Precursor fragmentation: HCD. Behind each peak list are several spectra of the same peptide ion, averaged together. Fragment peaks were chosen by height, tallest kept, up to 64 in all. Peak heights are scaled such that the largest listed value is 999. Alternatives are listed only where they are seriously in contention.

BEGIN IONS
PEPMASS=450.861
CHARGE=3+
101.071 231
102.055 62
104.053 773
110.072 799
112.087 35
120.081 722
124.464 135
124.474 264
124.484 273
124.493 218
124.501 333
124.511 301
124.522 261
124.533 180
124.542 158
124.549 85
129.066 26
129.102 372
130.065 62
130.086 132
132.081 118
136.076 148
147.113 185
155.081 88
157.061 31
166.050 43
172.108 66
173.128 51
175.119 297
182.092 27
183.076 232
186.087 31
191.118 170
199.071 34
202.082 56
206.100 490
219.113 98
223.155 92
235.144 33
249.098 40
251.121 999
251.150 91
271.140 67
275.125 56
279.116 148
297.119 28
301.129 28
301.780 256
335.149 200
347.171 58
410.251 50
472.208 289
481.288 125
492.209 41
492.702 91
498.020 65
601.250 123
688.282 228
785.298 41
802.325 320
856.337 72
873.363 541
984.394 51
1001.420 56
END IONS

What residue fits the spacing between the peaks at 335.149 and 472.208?
Delta = 137.059; match: histidine (H) (residue mass 137.059).

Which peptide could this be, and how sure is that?
* MFAQANSEHC[+57.0215]R - 99%

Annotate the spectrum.
251.121 (a(2)); 110.072 (Imm-H); 104.053 (Imm-M); 120.081 (Imm-F); 873.363 (y(7)); 802.325 (y(6)); 175.119 (y(1)); 472.208 (y(3)); 101.071 (Imm-Q); 688.282 (y(5)); 335.149 (y(2)); 191.118 (int. FA-CO); 279.116 (b(2)); 601.250 (y(4)); 219.113 (int. FA); 492.702 (y(8)-NH3++); 856.337 (y(7)-NH3); 271.140 (int. AQA); 102.055 (Imm-E); 347.171 (int. FAQ); 202.082 (int. NS); 1001.420 (y(8)); 984.394 (y(8)-NH3); 492.209 (y(8)-H2O++); 785.298 (y(6)-NH3); 112.087 (Imm-R-NH3); 186.087 (int. AN); 301.129 (y(4)++)